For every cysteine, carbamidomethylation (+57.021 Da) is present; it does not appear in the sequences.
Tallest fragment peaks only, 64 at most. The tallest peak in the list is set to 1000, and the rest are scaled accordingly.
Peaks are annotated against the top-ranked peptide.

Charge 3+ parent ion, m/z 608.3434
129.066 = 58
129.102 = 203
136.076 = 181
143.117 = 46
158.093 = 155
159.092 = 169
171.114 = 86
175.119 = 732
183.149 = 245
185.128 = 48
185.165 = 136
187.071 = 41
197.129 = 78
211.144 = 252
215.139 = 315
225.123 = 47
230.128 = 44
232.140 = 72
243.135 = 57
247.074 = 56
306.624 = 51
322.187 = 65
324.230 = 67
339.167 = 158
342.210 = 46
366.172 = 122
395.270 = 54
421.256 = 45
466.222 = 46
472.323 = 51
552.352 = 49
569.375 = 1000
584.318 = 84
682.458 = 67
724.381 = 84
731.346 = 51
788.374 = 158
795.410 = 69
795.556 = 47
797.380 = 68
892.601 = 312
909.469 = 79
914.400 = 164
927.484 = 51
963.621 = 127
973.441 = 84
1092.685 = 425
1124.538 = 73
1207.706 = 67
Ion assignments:
ion	m/z
y1+ +R	175.119
y4+ +ILA	472.323
y5+ +P	569.375
y6+ +I	682.458
y7+ +L	795.556
y8+ +P	892.601
y9+ +A	963.621
y10+ +E	1092.685
y11+ +D	1207.706
b6+	731.346
b6++	366.172
b8++ +EA	466.222
y1-NH3+	158.093
y3-NH3+	342.210
y5-NH3+	552.352
b8-NH3+	914.400
b10-NH3+	1124.538
b13-NH3++	724.381
PL-CO internal	183.149
LA internal	185.128
PL internal	211.144
PLI internal	324.230
Best candidate: TSRRDDEAPLIPILAR
Estimated probability: 99%
Close rivals: none close
Mass error: +1.2 ppm | Cleavages seen: 9 of 15 | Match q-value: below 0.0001 | Observed mass: 1822.008 Da | Stretches of unproven order: T1-D5, I13-A15

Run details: Sample organism: Microbacterium sp. Sample details: strain: HG3. For digestion, trypsin was used. Instrument: Q Exactive HF.